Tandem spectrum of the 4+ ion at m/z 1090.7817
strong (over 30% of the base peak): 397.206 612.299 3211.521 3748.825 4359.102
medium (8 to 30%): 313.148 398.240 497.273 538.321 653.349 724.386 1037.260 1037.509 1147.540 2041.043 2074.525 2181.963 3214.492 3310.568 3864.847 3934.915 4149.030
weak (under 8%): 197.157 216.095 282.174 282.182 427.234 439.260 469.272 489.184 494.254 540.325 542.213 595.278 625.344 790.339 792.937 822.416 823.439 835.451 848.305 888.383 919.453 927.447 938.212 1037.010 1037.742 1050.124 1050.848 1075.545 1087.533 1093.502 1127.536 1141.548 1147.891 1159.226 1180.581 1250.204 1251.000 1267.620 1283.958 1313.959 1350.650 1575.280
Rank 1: TNPIADPIVEVPDTDAM[+15.9949]SPLVHM[+15.9949]DSTPEGAVTVWINRPDK (prob. 60%); something else (prob. 40%)
Measured neutral mass: 4359.098 Da
Peak annotations:
| m/z | ion |
|---|---|
| 216.10 | b2 |
| 282.18 | int(PIA) |
| 313.15 | b3 |
| 397.21 | int(PIAD) |
| 497.27 | b5 |
| 538.32 | int(PIVEV) |
| 595.28 | b6-NH3 |
| 612.30 | b6 |
| 1037.01 | y38 4+ |
| 1037.26 | y38 4+ isotope |
| 1037.51 | y38 4+ 2nd isotope |
| 3211.52 | y29 |
| 3214.49 | b31-H2O |
| 3310.57 | y30 |
| 3748.83 | y34 |
| 3934.92 | y36 |

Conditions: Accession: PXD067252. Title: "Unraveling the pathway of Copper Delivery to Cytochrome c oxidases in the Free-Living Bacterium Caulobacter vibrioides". Material from Caulobacter vibrioides NA1000 was analysed. Sample conditions: strain: NA1000; material: whole cells. Digestion of the proteins employed trypsin. Acquisition instrument: timsTOF Pro.